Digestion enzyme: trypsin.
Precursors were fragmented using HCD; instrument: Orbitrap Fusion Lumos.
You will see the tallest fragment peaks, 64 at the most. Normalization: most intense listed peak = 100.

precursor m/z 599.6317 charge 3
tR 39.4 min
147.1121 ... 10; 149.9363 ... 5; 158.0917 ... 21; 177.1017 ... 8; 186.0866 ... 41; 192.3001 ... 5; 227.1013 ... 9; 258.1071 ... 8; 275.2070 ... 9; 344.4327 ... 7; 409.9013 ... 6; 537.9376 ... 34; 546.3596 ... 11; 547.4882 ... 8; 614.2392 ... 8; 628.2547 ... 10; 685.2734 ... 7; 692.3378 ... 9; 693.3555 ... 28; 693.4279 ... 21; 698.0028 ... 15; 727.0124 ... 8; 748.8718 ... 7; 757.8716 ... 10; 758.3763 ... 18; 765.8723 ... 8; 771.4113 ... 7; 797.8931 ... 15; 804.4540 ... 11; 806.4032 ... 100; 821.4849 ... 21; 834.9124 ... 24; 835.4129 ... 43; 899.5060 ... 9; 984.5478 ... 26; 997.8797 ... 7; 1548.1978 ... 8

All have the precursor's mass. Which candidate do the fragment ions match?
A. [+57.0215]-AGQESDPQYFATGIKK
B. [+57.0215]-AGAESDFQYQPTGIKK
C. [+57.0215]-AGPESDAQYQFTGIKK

Selected: C, [+57.0215]-AGPESDAQYQFTGIKK. Match counts for b and y ions: 6 for A, 6 for B and 13 for C.

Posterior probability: 90%
Explained peaks: 147.11 -> y1, 158.09 -> a2, 186.09 -> b2, 227.10 -> internal-PE, 275.21 -> y2, 537.94 -> y14(3+), 546.36 -> y5, 614.24 -> b6, 628.25 -> internal-PESDAQ, 685.27 -> b7, 693.36 -> y12(2+), 693.43 -> y6, 748.87 -> y13-18(2+), 757.87 -> y13(2+), 797.89 -> y14-17(2+), 804.45 -> y7-17, 806.40 -> y14(2+), 821.48 -> y7, 834.91 -> y15(2+), 835.41 -> y15(2+) iso1, 984.55 -> y8